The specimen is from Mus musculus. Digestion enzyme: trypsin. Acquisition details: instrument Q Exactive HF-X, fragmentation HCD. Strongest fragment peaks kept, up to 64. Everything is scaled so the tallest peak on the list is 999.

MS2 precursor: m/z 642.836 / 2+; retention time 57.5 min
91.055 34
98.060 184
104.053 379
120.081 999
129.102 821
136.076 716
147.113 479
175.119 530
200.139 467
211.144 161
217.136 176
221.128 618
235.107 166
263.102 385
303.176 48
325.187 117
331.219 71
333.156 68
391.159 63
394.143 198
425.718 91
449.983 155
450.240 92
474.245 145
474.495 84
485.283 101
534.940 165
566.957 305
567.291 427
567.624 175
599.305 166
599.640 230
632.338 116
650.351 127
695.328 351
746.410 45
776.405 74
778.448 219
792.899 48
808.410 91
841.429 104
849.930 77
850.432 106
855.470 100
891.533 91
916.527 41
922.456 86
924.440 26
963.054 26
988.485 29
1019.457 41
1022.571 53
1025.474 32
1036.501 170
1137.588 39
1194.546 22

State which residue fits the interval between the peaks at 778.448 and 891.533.
Difference 113.085, in line with leucine or isoleucine (L/I) (residue mass 113.084).

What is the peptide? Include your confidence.
FDMIKDQFLK (0.99)

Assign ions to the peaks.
[(147.11, "y1"), (650.35, "y5"), (778.45, "y6"), (891.53, "y7"), (1022.57, "y8"), (1137.59, "y9"), (263.10, "b2"), (394.14, "b3"), (1025.47, "b8"), (129.10, "y1-H2O"), (632.34, "y5-H2O"), (235.11, "a2"), (391.16, "internal DQF"), (104.05, "imm. M"), (120.08, "imm. F")]
Likely also present: TFNNIMNFQR (2+, m/z 642.81): y1 175.12, y2 303.18, y5 695.33, y6 808.41, y7 922.46, y8 1036.50